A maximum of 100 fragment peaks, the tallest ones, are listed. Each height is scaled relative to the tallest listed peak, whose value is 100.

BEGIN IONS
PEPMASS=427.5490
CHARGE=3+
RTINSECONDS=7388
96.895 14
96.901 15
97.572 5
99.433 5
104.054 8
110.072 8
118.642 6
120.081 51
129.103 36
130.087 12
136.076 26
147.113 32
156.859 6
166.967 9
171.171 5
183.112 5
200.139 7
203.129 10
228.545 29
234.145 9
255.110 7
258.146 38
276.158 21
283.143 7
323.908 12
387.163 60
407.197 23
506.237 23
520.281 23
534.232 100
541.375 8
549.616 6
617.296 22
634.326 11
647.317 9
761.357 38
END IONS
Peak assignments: 147.113: y1 | 276.158: y2 | 407.197: y3 | 520.281: y4 | 634.326: y5 | 387.163: b3 | 534.232: b4 | 647.317: b5 | 761.357: b6 | 129.103: y1-H2O | 130.087: y1-NH3 | 258.146: y2-H2O | 617.296: y5-NH3 | 255.110: b2-NH3 | 506.237: a4 | 104.054: imm(M) | 120.081: imm(F)
Best hit: DRDFLNLMEK
Assignment confidence: 0.99
Modified residues: none | Chemical formula: C55H89N15O18S | Theoretical neutral mass: 1279.6231 Da | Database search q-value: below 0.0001 | Residues the ladder does not order: D1-D3

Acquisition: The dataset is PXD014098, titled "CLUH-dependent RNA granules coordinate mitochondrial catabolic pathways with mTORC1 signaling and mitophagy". Organism of origin: Mus musculus. Experimental condition: material: primary hepatocytes; genotype: liver-specific Cluh knockout. The digest was prepared with trypsin. Fragmentation: HCD; instrument: Q Exactive.